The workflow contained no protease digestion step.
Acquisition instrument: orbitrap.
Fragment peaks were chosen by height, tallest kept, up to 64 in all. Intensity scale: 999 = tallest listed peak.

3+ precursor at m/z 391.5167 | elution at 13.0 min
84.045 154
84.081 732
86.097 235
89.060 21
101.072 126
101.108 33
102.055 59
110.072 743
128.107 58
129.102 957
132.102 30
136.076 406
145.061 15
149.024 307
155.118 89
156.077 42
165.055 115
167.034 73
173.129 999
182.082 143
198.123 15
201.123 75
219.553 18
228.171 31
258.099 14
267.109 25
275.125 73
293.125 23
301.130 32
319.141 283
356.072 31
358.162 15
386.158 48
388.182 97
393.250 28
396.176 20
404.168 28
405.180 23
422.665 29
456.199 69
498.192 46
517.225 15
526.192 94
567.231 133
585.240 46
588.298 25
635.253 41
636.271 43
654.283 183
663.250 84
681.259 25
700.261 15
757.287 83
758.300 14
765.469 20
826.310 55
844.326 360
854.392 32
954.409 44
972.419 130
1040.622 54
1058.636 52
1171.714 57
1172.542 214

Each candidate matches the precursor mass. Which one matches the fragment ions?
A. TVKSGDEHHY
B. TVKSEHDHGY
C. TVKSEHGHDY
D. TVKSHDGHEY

Candidate A. A count of matched b and y ions gives 13 for A, 6 for B, 6 for C and 6 for D.

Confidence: 99%
Identified fragments: 84.045 = immonium E-H2O, 84.081 = immonium K-NH3, 101.108 = immonium K, 102.055 = immonium E, 110.072 = immonium H, 136.076 = immonium Y, 145.061 = int. SG, 173.129 = a2, 182.082 = y1, 201.123 = b2, 228.171 = int. VK, 267.109 = int. EH, 275.125 = int. HH, 293.125 = y4++, 301.130 = y2-H2O, 319.141 = y2, 386.158 = int. EHH-H2O, 388.182 = int. KSGD, 404.168 = int. EHH, 422.665 = y7++, 456.199 = y3, 567.231 = y4-H2O, 585.240 = y4, 588.298 = b6, 700.261 = y5, 757.287 = y6, 826.310 = y7-H2O, 844.326 = y7, 854.392 = b8, 954.409 = y8-H2O, 972.419 = y8